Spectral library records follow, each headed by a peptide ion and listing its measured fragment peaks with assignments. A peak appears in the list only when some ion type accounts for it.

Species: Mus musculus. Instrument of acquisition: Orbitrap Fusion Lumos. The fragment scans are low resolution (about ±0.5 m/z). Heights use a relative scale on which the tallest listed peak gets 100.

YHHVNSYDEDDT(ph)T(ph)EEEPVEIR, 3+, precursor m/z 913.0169
136.09 72 immonium Y
175.17 30 y1
273.14 10 a2
288.23 47 y2
301.12 57 b2
326.35 21 b5++
410.20 8 a3
417.25 18 y3
438.19 51 b3
439.23 20 b3 M+1
516.29 16 y4
537.26 12 b4
596.30 8 y5-NH3
613.41 100 y5
614.38 33 y5 M+1
651.36 10 b5
720.30 9 b6-H2O
724.39 8 y6-H2O
725.38 10 y6-NH3
742.46 30 y6
743.43 17 y6 M+1
853.42 9 y7-H2O
871.53 39 y7
872.52 16 y7 M+1
883.45 9 b7-H2O
901.38 8 b7
1000.51 20 y8
1001.50 9 y8 M+1
1016.48 11 b8
1083.61 19 y9-H3PO4
1084.46 9 y9-H3PO4 M+1
Est. probability: 95%

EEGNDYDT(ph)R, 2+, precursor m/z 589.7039
136.08 100 immonium Y
157.09 16 y1-H2O
175.14 78 y1
231.15 57 a2
241.12 45 b2-H2O
258.17 83 y2-H3PO4
356.15 37 y2
373.26 68 y3-H3PO4
374.25 17 y3-H3PO4 M+1
536.29 64 y4-H3PO4
545.25 20 b5
634.28 17 y4
651.26 36 y5-H3PO4
765.43 25 y6-H3PO4
822.41 42 y7-H3PO4
Est. probability: 99%